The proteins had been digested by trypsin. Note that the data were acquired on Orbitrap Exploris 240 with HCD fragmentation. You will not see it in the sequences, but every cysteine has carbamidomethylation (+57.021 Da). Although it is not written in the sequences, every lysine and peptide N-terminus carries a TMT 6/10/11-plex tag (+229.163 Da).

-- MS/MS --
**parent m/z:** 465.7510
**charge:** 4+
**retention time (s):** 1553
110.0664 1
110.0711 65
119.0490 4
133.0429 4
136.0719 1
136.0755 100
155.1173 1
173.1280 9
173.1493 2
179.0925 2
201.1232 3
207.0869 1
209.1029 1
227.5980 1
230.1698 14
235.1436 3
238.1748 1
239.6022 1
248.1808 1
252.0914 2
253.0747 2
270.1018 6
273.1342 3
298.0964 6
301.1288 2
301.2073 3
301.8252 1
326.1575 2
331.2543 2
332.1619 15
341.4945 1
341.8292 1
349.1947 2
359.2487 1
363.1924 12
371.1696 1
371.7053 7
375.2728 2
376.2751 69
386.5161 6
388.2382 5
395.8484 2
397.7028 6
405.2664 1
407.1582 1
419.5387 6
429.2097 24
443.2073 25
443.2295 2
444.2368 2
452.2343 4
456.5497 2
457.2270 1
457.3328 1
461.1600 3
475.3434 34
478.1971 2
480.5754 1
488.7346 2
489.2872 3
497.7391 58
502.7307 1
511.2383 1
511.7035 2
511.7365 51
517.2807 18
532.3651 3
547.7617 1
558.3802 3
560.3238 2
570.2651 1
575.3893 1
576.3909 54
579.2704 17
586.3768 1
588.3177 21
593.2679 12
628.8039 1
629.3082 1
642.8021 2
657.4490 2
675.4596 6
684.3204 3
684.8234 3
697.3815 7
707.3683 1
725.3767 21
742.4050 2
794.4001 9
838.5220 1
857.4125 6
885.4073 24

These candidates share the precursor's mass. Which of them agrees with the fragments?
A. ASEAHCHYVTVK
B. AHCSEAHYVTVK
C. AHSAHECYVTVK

A (ASEAHCHYVTVK). Count of matched b and y ions: 19 for A, 14 for B and 12 for C.

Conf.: 99%
Peak labels: 376.2751 y1 +K | 475.3434 y2 +V | 238.1748 y2 2+ | 576.3909 y3 +T | 675.4596 y4 +V | 838.5220 y5 +Y | 301.2073 b1 +A | 388.2382 b2 +S | 517.2807 b3 +E | 588.3177 b4 +A | 725.3767 b5 +H | 363.1924 b5 2+ | 885.4073 b6 +C | 443.2073 b6 2+ | 511.7365 b7 2+ +H | 341.4945 b7 3+ | 593.2679 b8 2+ +Y | 395.8484 b8 3+ | 642.8021 b9 2+ +V | 359.2487 y1-NH3 | 457.3328 y2-H2O | 558.3802 y3-H2O | 657.4490 y4-H2O | 707.3683 b5-H2O | 502.7307 b7-H2O 2+ | 684.3204 b10-H2O 2+ | 489.2872 a3 | 560.3238 a4 | 697.3815 a5 | 857.4125 a6 | 173.1280 VT-CO internal | 201.1232 VT internal | 209.1029 AH internal | 270.1018 HC-CO internal | 273.1342 HY-CO internal | 298.0964 HC internal | 301.1288 HY internal | 461.1600 CHY internal | 110.0711 imm H | 133.0429 imm C(cam) | 136.0755 imm Y | 230.1698 cleaved tag | 341.8292 b7 3+ 13C | 684.8234 b10-H2O 2+ 13C